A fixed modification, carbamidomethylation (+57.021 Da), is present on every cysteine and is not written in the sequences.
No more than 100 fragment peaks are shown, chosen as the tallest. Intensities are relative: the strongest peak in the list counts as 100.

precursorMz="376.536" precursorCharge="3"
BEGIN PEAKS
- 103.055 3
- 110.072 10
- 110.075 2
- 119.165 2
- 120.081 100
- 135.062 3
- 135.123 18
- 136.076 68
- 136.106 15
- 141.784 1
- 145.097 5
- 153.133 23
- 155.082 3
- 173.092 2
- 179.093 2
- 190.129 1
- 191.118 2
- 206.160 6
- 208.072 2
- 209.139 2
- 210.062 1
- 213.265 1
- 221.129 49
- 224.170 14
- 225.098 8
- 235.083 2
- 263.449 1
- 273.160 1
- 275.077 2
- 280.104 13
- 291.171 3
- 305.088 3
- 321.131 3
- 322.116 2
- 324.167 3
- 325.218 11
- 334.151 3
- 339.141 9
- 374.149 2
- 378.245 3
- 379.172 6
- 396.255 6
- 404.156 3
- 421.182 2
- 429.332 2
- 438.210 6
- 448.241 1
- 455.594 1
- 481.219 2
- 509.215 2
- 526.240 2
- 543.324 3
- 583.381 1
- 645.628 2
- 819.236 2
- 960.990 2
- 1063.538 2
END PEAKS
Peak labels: 153.133 = y1 | 224.170 = y2 | 325.218 = y3 | 396.255 = y4 | 543.324 = y5 | 339.141 = b3 | 438.210 = b4 | 135.123 = y1-H2O | 136.106 = y1-NH3 | 206.160 = y2-H2O | 378.245 = y4-H2O | 321.131 = b3-H2O | 322.116 = b3-NH3 | 421.182 = b4-NH3 | 145.097 = int(AT-CO) | 155.082 = int(AT-H2O) | 173.092 = int(AT) | 225.098 = int(SH) | 324.167 = int(SHV) | 110.072 = H immonium | 120.081 = F immonium
ID: NSHVFFATAK(+6.02), probability 99%
Mods: a heavy SILAC label on K10
Bond coverage: 7 of 9
Protein's organism: Mus musculus

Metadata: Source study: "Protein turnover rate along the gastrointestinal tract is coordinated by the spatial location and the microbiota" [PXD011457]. The sample was obtained from Mus musculus. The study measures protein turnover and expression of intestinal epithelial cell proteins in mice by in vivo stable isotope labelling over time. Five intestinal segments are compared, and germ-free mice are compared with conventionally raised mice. Sample conditions: treatment: germ-free. Protease: trypsin. Precursor fragmentation: HCD.